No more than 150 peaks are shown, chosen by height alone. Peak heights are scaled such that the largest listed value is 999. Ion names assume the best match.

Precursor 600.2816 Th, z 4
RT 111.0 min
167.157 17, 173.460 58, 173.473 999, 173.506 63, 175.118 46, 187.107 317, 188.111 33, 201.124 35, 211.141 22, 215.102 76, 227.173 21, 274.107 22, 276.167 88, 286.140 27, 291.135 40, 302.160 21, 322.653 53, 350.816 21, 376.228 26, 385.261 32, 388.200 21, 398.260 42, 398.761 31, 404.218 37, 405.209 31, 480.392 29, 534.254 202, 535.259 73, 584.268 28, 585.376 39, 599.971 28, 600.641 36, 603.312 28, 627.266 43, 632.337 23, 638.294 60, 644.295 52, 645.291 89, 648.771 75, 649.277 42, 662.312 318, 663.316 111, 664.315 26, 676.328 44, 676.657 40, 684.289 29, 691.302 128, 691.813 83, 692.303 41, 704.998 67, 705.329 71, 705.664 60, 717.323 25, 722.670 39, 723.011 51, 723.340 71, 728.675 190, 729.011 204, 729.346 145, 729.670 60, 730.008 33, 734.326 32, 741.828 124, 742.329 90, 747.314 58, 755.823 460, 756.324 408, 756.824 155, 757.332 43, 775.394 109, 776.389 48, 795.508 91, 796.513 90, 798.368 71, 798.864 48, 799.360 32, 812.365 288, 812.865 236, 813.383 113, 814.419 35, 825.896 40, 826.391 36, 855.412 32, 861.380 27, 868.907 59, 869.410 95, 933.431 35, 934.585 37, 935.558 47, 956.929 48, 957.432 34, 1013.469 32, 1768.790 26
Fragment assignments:
y1 +R	175.12
y2 +T	276.17
y3 +E	405.21
y4 +E	534.25
y5 +Q	662.31
y6 +L	775.39
y6^2+	388.20
y14	1768.79
y16^2+ +GS	956.93
y17^2+ +L	1013.47
b2 +DV	215.10
b3 +A	286.14
y5-H2O	644.30
y5-NH3	645.29
y5-H2O^2+	322.65
y11-H2O^2+	691.30
y12-NH3^2+	755.82
y13-NH3^2+	812.37
a2	187.11
internal-SL	201.12
internal-LL	227.17
a2 13C	188.11
y4 13C	535.26
y5 13C	663.32
y5 13C2	664.32
y12-NH3^2+ 13C	756.32
y12-NH3^2+ 13C2	756.82
y12-NH3^2+ 13C3	757.33
y13-NH3^2+ 13C	812.87
y16^2+ 13C	957.43
Putative IDs:
1) DVASLGSQLQDTQELLQEETR, carrying a calcium ion in place of two protons (+37.947 Da) at an undetermined site, 0.90
Observed mass: 2397.097 Da

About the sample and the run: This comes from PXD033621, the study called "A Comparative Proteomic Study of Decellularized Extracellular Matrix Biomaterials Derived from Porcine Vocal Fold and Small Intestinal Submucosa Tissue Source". Species: Sus scrofa. Conditions of this sample: material: vocal fold; treatment: native (not decellularized). Protease for the digest: trypsin. The measurements were made on Orbitrap Fusion.